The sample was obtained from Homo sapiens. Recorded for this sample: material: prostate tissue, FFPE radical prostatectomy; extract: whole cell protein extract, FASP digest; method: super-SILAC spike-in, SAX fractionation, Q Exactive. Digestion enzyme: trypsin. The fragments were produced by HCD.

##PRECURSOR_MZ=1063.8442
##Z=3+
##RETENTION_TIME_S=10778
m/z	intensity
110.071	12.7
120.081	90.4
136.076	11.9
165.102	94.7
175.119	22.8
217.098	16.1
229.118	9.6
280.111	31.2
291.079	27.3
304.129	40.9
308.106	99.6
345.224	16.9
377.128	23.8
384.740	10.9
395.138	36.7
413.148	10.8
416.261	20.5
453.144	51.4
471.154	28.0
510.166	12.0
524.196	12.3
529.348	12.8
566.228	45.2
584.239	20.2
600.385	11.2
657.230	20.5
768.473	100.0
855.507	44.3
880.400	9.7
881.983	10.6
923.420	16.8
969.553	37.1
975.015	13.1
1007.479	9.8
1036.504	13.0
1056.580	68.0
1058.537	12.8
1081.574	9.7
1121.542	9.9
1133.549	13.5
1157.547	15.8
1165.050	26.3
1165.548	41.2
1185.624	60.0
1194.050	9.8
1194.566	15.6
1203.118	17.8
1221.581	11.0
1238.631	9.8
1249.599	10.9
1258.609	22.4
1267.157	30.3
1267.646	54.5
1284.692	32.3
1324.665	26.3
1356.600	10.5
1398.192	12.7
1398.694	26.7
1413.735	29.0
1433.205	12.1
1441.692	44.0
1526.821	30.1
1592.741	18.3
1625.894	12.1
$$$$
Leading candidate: FC(cam)SFDGANENVWHVLEVESNSPAALAGLR
Assignment confidence: confident, 99%
Calculated mass: 3188.4985 Da; Backbone bonds with an ion: 23 of 28; From protein: Golgi reassembly-stacking protein 2 (GORASP2, Q9H8Y8); Protein positions: 102-130; Observed mass: 3188.511 Da; Residues the ladder does not order: F1-C2, N8-E9, N10-V11, P22-A23, G27-L28
Ions assigned: 110.071 = imm. H | 120.081 = imm. F | 175.119 = y1 | 229.118 = internal-EV | 280.111 = a2 | 308.106 = b2 | 345.224 = y3 | 377.128 = b3-H2O | 384.740 = y8²⁺ | 395.138 = b3 | 416.261 = y4 | 510.166 = internal-C(cam)SFD | 524.196 = b4-H2O | 529.348 = y5 | 600.385 = y6 | 657.230 = b5 | 768.473 = y8 | 855.507 = y9 | 881.983 = y17²⁺ | 969.553 = y10 | 975.015 = y18²⁺ | 1056.580 = y11 | 1081.574 = y20²⁺ | 1185.624 = y12 | 1203.118 = y22²⁺ | 1238.631 = y23²⁺ | 1267.157 = y24²⁺ | 1284.692 = y13 | 1324.665 = y25²⁺ | 1398.192 = y26²⁺ | 1398.694 = y26²⁺ isotope | 1413.735 = y14 | 1433.205 = y27-NH3²⁺ | 1441.692 = y27²⁺ | 1526.821 = y15 | 1625.894 = y16